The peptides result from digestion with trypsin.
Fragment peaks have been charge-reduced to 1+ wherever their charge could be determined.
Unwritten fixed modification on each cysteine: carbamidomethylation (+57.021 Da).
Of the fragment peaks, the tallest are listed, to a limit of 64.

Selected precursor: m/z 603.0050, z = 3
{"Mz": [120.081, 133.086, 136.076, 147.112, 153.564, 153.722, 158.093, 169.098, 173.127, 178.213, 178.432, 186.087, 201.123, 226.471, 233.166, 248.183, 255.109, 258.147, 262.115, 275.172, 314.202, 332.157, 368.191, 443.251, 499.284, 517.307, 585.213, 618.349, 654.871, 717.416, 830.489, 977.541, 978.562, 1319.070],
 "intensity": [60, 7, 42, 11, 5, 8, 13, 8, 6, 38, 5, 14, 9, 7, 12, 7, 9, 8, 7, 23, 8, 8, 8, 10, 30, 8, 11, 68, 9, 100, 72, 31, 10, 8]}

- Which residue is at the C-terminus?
  Lysine, i.e. K.

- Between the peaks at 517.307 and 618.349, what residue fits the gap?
  The step is 101.042; threonine (T) has residue mass 101.048 and matches it.

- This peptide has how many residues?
  Length: 16 residues.

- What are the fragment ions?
  147.112 = y_1 +K; 275.172 = y_2 +Q; 517.307 = y_4 +EI; 618.349 = y_5 +T; 717.416 = y_6 +V; 830.489 = y_7 +I; 654.871 = y_11++; 186.087 = b_2 +NA; 499.284 = b_5 +SLL; 258.147 = y_2-NH3; 255.109 = b_3-H2O; 368.191 = b_4-H2O; 158.093 = a_2; 169.098 = internal PA; 173.127 = internal SL-CO; 201.123 = internal SL; 443.251 = internal IVTE; 120.081 = F immonium; 136.076 = Y immonium

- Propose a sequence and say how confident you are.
  NASLLPAYFIVTEIQK
ID confidence: 99%

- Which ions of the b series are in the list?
  b2 and b5.